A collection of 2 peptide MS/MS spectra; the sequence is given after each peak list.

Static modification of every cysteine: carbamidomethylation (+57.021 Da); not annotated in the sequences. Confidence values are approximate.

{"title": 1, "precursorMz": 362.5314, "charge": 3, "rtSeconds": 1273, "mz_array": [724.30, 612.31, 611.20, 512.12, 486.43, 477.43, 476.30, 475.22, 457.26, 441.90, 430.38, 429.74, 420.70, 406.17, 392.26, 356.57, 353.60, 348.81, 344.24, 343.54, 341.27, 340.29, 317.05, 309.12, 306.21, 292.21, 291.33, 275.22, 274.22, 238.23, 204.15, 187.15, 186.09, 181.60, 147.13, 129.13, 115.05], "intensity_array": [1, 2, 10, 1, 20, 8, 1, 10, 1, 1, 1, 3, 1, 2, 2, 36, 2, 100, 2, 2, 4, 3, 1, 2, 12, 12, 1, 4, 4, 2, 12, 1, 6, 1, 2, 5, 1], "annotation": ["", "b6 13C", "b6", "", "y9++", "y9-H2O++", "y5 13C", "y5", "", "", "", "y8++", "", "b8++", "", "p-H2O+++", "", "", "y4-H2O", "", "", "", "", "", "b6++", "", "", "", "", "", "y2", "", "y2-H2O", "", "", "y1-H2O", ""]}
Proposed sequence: GGLHM(ox)VLSAGK
ID confidence: probable, 95%
Matched intensity: 46%; Cleavages seen: 5 of 10; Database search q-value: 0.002

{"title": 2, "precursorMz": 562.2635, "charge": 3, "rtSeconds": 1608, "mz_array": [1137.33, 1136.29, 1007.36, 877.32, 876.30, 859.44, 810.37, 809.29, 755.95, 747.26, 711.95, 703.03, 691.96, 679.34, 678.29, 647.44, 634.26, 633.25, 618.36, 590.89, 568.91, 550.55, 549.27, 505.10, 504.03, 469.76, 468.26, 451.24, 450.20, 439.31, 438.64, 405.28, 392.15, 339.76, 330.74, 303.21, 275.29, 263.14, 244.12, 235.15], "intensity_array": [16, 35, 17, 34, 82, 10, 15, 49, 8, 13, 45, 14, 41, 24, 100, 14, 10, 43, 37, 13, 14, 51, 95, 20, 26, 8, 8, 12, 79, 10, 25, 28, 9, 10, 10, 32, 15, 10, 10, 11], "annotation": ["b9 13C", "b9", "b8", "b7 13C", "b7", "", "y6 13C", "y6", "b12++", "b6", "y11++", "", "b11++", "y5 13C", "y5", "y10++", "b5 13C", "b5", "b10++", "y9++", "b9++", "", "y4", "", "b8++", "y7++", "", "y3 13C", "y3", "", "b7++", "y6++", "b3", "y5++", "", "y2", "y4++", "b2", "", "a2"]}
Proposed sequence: YVELQNEMEVM(ox)QR
ID confidence: probable, 90%
Matched intensity: 88%; Cleavages seen: 11 of 12; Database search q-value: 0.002

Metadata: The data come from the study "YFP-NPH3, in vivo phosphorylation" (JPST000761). The specimen is from Arabidopsis thaliana. The study maps in vivo phosphorylation sites of the phototropism signalling protein NPH3 in Arabidopsis. YFP-tagged NPH3 was immunoprecipitated from transgenic plants, apparently kept in darkness or exposed to blue light, and analysed by LC-MS/MS. Digestion of the proteins employed trypsin. Instrument and fragmentation method: LTQ Orbitrap, CID. Expect fragment mass errors of up to 0.5 m/z.